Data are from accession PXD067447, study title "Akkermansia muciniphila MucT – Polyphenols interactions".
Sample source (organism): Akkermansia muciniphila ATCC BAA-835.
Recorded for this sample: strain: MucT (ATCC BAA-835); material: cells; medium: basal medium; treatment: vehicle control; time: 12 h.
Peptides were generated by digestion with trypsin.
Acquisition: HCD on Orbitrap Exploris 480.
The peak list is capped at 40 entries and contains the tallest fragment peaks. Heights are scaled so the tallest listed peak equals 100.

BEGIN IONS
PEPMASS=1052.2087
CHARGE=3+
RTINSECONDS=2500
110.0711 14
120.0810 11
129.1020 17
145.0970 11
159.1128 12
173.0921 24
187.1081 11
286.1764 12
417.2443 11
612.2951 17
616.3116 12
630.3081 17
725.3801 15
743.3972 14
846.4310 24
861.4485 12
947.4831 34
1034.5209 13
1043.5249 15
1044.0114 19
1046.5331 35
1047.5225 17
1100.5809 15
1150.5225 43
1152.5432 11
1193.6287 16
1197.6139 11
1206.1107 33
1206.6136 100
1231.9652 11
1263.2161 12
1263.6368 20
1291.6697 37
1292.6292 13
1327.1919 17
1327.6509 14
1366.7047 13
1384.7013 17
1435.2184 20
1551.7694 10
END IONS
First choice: TALTDAGLPDIGEHLVGQ(+0.98)TAFVTGASDVAGAAK
Estimated probability: 80%
Other candidates: none
Precursor neutral mass: 3153.604 Da
Fragment ions: 145.0970 -> y3²⁺ +AAK, 417.2443 -> y5 +AG, 846.4310 -> y10, 947.4831 -> y11 +T, 1046.5331 -> y12 +V, 1193.6287 -> y13 +F, 1551.7694 -> y17, 1044.0114 -> y22²⁺, 1100.5809 -> y23²⁺ +I, 1206.6136 -> y25²⁺ +PD, 1291.6697 -> y27²⁺ +GL, 1327.1919 -> y28²⁺ +A, 1384.7013 -> y29²⁺ +D, 1435.2184 -> y30²⁺ +T, 173.0921 -> b2 +TA, 286.1764 -> b3 +L, 630.3081 -> b7, 743.3972 -> b8 +L, 129.1020 -> y1-H2O, 1197.6139 -> y25-H2O²⁺, 612.2951 -> b7-H2O, 725.3801 -> b8-H2O, 110.0711 -> immonium H, 120.0810 -> immonium F